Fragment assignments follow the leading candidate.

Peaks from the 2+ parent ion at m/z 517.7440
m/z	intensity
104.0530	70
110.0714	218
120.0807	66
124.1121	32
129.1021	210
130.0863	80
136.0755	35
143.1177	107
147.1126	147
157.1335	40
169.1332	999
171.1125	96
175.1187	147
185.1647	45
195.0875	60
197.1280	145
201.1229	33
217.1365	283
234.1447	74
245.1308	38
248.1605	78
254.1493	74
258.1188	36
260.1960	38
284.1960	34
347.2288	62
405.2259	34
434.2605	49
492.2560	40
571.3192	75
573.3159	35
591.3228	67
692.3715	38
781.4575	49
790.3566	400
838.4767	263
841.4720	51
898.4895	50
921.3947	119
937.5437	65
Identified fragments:
imm. M: 104.0530
y(1): 175.1187
a(2): 217.1365
b(2): 245.1308
y(6): 790.3566
y(7): 921.3947
Possible peptides:
1) LMDIEEER (prob. 0.50)
Neutral mass: 1033.473 Da

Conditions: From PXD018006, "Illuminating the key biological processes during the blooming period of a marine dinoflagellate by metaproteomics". This one is from Prorocentrum donghaiense. The sample: material: cells (field phytoplankton); setting: coastal sea, dinoflagellate bloom area; extract: tryptic peptides, high-pH reversed-phase fraction. The sample was digested using trypsin. Mass spectrometer Q Exactive HF, fragmentation HCD.